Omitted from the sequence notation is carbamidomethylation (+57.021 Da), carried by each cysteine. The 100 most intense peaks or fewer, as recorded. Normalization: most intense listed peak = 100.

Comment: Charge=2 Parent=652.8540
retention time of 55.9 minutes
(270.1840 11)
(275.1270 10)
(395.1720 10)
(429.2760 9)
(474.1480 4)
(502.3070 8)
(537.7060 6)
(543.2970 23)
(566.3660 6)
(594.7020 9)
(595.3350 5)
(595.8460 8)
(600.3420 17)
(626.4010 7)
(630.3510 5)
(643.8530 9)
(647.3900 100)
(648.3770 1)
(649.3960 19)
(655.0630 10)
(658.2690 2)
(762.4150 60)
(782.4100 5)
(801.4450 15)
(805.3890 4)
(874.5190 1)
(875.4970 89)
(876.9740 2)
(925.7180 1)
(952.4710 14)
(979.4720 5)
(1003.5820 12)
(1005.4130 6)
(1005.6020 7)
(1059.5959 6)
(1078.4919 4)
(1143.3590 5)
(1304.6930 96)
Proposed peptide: DWKLDPVLYR, firm, 99%
Modifications: none; Formula: C62H93N15O16; Monoisotopic mass: 1303.6925 Da; Mass error: +0.7 ppm; Backbone bonds with an ion: 5 of 9; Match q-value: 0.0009; Observed mass: 1303.693 Da
Identified fragments: {"647.3900": "y5", "1304.6930": "precursor", "875.4970": "y7", "762.4150": "y6", "543.2970": "b4", "1003.5820": "y8", "643.8530": "precursor-H2O++", "502.3070": "y8++", "595.3350": "y9++", "630.3510": "y5-NH3"}

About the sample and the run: The proteins underwent trypsin digestion. The instrument was Q Exactive.